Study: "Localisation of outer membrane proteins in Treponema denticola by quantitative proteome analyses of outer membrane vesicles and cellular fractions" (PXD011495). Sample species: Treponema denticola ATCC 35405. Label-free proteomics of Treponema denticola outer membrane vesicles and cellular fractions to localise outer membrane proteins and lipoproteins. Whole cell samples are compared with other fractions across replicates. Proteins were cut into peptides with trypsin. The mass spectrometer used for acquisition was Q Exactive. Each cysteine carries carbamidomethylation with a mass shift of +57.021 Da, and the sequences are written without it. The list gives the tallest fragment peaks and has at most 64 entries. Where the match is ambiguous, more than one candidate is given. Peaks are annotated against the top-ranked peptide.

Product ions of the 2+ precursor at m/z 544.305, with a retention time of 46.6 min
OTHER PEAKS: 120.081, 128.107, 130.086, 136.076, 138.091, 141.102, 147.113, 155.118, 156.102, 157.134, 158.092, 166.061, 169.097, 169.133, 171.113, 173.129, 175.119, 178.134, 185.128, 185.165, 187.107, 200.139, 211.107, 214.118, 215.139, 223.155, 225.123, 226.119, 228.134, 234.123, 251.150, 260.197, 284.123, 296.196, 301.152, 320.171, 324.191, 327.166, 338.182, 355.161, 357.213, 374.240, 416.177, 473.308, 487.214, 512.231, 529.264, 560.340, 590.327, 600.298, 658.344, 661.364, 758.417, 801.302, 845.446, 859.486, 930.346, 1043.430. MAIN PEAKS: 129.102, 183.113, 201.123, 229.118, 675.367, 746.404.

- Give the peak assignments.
  129.10 (y1-H2O); 130.09 (y1-NH3); 147.11 (y1); 157.13 (int. IA-CO); 169.10 (int. SV-H2O); 185.13 (int. IA); 187.11 (int. SV); 200.14 (int. NL-CO); 201.12 (a2); 211.11 (b2-H2O); 214.12 (int. VN); 228.13 (int. NL); 229.12 (b2); 260.20 (y2); 301.15 (int. SVN); 324.19 (b3-H2O); 357.21 (y3-NH3); 374.24 (y3); 416.18 (int. N[Deamidated]SVN); 473.31 (y4); 560.34 (y5); 658.34 (y6-NH3); 675.37 (y6); 746.40 (y7); 859.49 (y8)

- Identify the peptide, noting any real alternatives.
  - EVIAN[Deamidated]SVNLK 0.99

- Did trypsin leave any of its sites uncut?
  There are none.